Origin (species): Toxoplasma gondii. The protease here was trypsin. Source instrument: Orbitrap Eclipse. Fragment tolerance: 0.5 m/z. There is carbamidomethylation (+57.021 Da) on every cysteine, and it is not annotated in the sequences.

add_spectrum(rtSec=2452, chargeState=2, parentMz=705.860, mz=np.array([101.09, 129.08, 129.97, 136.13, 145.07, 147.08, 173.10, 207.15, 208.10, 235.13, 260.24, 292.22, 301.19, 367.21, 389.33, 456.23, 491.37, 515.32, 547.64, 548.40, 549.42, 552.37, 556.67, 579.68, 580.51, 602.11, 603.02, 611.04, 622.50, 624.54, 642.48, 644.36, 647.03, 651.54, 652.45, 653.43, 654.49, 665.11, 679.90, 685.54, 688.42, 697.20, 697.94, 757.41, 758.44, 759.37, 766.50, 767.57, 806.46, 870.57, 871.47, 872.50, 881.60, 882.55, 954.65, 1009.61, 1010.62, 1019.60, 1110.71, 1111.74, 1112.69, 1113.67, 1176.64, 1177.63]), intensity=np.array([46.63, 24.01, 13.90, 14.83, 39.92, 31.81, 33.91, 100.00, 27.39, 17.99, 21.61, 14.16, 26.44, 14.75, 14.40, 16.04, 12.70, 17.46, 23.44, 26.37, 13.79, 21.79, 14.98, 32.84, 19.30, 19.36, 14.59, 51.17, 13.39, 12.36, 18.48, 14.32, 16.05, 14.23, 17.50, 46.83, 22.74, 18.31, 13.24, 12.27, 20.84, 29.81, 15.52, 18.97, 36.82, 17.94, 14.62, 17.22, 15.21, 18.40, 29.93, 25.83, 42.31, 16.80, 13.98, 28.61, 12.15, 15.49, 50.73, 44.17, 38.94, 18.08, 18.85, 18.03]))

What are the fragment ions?
611.04	y10-H2O^2
1110.71	y9
653.43	y5
1111.74	y9 13C
881.60	y7
145.07	a2
758.44	b7
173.10	b2
147.08	y1
697.20	precursor-H2O^2
1009.61	y8
301.19	b3
129.08	y1-H2O
654.49	y5 13C
552.37	y4
260.24	y2
759.37	b7 13C
882.55	y7 13C
136.13	immonium Y
766.50	y6
389.33	y3
1010.62	y8 13C

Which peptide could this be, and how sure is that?
1. TAQTQDLTYEIK (0.99)

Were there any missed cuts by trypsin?
Missed cleavages: none.

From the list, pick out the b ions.
b2, b3 and b7.

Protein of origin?
Syntaxin 5, putative (TGME49_226600, A0A125YTW0), residues 74 to 85.